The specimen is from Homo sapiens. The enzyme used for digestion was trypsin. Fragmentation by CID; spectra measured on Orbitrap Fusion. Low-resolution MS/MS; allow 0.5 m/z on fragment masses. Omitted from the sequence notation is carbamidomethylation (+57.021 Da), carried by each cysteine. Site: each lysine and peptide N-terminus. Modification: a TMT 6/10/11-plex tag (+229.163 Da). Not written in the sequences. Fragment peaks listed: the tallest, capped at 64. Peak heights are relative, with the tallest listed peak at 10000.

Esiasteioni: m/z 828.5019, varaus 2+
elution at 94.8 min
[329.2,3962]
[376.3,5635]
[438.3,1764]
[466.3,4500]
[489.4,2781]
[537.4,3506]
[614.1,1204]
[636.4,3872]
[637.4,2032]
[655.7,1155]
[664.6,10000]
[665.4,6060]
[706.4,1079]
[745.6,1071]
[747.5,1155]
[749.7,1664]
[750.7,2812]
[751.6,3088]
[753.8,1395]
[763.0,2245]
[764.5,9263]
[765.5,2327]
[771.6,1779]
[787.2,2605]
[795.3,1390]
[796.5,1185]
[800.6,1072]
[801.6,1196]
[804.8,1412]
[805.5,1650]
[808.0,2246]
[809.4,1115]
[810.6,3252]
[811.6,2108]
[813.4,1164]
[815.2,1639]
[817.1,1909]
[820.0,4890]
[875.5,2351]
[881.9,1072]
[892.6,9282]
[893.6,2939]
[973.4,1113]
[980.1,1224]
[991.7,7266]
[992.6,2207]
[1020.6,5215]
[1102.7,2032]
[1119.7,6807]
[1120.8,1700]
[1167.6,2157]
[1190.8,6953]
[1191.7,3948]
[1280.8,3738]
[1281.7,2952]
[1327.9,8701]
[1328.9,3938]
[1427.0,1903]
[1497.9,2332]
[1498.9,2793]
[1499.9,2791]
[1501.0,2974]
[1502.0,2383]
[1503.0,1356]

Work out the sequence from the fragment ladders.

Precursor record: m/z 828.5019 | charge 2+ | neutral mass 1654.989 Da.

We read the y series from the C-terminus, starting from water plus a proton (19.018):
y1 376.3: +357.3 = K(+229.16)
y2 489.4: +113.1 = L/I
y3 636.4: +147.0 = F
y5 892.6: +256.2 = a gap consistent with Q + Q
y6 991.7: +99.1 = V
y7 1119.7: +128.0 = Q
y8 1190.8: +71.1 = A
y9 1327.9: +137.1 = H
MH+ - last y ion: 328.1 = V with the terminal +229.16

Stepping through the b ions from the N-terminus, beginning from a proton (1.007):
b1 329.2: +328.2 = V with the terminal +229.16
b2 466.3: +137.1 = H
b3 537.4: +71.1 = A
b? 1020.6: +483.2 = an unresolved gap
b? 1167.6: +147.0 = F
b? 1280.8: +113.2 = L/I
Whole peptide (MH+, less water) minus the last b ion: 357.2 = K(+229.16)

Sequence with mass gaps: VHAQV[256.2]FLK. Mass does not tell L from I, so L stands for either.

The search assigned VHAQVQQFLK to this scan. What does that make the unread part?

- QQ: calculated 256.117, observed 256.2
The peptide's calculated mass is 1654.992 Da.

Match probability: 99%
Interpreted peaks:
mz,ion
329.2,b1
376.3,y1
438.3,a2
466.3,b2
489.4,y2
537.4,b3
636.4,y3
637.4,y3+i
664.6,y9(2+)
747.5,y4-NH3 or b5-NH3
764.5,y4 or b5
820.0,parent-H2O(2+)
875.5,b6-NH3
892.6,y5
893.6,y5+i
991.7,y6
992.6,y6+i
1020.6,b7
1119.7,y7
1120.8,y7+i
1167.6,b8
1190.8,y8
1191.7,y8+i
1280.8,b9
1281.7,b9+i
1327.9,y9
1328.9,y9+i